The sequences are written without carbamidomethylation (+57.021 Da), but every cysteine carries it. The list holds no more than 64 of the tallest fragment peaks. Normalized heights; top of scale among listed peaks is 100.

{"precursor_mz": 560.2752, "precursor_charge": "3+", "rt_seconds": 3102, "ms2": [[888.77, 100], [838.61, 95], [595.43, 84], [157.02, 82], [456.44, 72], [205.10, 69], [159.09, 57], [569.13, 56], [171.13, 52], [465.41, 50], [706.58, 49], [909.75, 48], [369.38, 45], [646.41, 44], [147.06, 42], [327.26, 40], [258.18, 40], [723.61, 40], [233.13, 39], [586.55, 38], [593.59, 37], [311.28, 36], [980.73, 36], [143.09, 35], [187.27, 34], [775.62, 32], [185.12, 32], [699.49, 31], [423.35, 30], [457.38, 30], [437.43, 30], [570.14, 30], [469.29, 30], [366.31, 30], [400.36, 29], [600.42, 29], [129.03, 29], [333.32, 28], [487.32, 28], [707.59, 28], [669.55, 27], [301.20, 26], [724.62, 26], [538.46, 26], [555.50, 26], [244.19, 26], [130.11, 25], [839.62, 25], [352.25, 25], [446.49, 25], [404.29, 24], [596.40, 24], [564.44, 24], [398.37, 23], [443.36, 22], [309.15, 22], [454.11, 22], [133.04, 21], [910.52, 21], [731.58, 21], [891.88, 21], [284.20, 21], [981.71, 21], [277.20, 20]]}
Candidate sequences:
  VAAWSALAADQGDFEK (99%)
Mods: none; Theoretical neutral mass: 1677.7999 Da; Precursor error: +2.3 ppm; Intensity explained: 24%; Bonds covered: 8 of 15; Stretches of unproven order: V1-A6, F14-K16
Peak assignments: {"immonium W": 159.09, "y3": 423.35, "y4": 538.46, "b6": 586.55, "y5": 595.43, "y5 isotope": 596.40, "b7": 699.49, "y6": 723.61, "y7": 838.61, "y7 isotope": 839.62, "y8": 909.75, "y9": 980.73, "y9 isotope": 981.71}

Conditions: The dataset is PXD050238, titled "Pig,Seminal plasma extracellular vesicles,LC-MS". This one is from Sus scrofa domesticus. Extracellular vesicles isolated from seminal plasma by differential ultracentrifugation and 0.22 µm filtration; lysed in 8 M urea, reduced, alkylated, trypsin-digested by FASP; C18 nano-LC with 12-step separation on Orbitrap Fusion, data-dependent MS/MS. Sample conditions: strain: Yorkshire; material: seminal plasma extracellular vesicles; extract: ultracentrifugation-isolated vesicles, urea lysis, FASP trypsin digest. Cleavage enzyme: trypsin. The instrument was Orbitrap Fusion, and the fragmentation method was HCD. Fragment tolerance: 0.5 m/z.